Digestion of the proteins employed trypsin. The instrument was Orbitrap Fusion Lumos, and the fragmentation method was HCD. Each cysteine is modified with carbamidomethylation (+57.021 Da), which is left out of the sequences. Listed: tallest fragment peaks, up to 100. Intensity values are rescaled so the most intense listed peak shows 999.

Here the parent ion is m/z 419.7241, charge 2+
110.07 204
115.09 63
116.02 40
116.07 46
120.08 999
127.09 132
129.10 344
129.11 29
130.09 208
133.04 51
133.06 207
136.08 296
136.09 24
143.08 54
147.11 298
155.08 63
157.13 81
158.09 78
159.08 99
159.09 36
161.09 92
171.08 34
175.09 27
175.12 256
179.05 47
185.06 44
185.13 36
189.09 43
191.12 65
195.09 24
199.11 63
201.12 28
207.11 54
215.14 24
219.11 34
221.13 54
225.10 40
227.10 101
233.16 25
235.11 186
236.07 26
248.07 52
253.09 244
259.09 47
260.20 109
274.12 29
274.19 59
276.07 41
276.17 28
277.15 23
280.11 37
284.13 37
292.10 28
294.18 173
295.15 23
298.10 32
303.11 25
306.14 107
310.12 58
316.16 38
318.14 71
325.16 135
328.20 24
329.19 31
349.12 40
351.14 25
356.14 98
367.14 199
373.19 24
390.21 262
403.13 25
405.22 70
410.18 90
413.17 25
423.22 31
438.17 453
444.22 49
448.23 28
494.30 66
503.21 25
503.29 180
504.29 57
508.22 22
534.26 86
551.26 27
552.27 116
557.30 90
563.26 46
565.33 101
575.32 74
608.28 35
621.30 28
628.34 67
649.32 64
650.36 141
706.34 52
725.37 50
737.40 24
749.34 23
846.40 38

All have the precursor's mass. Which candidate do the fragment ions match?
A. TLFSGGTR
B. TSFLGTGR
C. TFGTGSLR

Best fit: B
Counting the matched b and y ions gives 4 for A, 6 for B and 4 for C.

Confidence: firm
Peak identities: 120.08: Imm-F, 129.11: Imm-R, 158.09: y1-17, 161.09: a2, 171.08: b2-18, 175.12: y1, 189.09: b2, 316.16: y3-17, 318.14: b3-18, 373.19: y4-17, 390.21: y4, 405.22: internal-SFLG, 503.29: y5, 650.36: y6, 737.40: y7
Likely interfering peptide: DHGGALGPEEFK, charge 3, m/z 419.53; its peaks: 147.11: y1, 253.09: b2, 294.18: y2, 310.12: b3, 367.14: b4, 423.22: y3, 438.17: b5, 551.26: b6, 552.27: y4, 608.28: b7, 649.32: y5, 706.34: y6